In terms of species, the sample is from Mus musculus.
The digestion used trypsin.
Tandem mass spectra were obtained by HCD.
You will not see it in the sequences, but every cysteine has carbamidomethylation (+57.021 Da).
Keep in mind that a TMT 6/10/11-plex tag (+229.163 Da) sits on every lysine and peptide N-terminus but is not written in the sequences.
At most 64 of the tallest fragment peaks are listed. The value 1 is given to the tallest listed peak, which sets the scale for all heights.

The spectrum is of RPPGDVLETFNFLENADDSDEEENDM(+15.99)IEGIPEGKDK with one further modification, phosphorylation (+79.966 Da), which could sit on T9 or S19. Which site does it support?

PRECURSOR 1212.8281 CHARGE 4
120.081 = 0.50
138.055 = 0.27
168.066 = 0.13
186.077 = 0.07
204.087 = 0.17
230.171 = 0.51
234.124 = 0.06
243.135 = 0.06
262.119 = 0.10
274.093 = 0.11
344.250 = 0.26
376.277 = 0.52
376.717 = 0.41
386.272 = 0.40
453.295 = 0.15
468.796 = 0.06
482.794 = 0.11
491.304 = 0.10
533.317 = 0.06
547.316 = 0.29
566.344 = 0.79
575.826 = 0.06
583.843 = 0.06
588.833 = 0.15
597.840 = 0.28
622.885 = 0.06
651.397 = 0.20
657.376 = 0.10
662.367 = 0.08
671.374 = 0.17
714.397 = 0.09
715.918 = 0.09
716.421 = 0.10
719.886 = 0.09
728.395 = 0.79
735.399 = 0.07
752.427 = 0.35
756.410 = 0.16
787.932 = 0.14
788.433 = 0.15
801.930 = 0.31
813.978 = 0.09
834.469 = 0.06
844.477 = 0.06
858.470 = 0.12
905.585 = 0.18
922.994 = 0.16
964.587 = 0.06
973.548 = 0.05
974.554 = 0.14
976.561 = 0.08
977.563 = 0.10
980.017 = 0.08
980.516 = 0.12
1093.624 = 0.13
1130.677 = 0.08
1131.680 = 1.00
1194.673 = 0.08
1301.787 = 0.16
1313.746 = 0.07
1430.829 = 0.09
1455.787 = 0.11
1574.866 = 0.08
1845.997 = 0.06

The modification lies on S19, hence RPPGDVLETFNFLENADDS(+79.97)DEEENDM(+15.99)IEGIPEGKDK. Looking at b9^2+ at 597.840, b11^2+ at 728.395 and b12^2+ at 801.930, the match is with S19, not with T9.

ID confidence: 0.99
Peak identities: y1 +K at 376.277, y2 +D at 491.304, y4 +GK at 905.585, y4^2+ at 453.295, y6 +PE at 1131.680, y6^2+ at 566.344, y7^2+ +I at 622.885, y8 +G at 1301.787, y8^2+ at 651.397, y9 +E at 1430.829, y9^2+ at 715.918, b1 +R at 386.272, b5 at 752.427, b5^2+ at 376.717, b7 +VL at 964.587, b7^2+ at 482.794, b8 +E at 1093.624, b8^2+ at 547.316, b9 +T at 1194.673, b9^2+ at 597.840, b10^2+ +F at 671.374, b11 +N at 1455.787, b11^2+ at 728.395, b12^2+ +F at 801.930, b13^2+ +L at 858.470, b14^2+ +E at 922.994, b15^2+ +N at 980.017, b5-NH3 at 735.399, b6-NH3 at 834.469, b9-H2O^2+ at 588.833, b10-H2O^2+ at 662.367, b11-NH3^2+ at 719.886, int(FN-CO) at 234.124, int(LE) at 243.135, int(FN) at 262.119, int(PEGKD) at 756.410, imm(F) at 120.081, tag ion at 230.171, y9^2+ iso1 at 716.421, b15^2+ iso1 at 980.516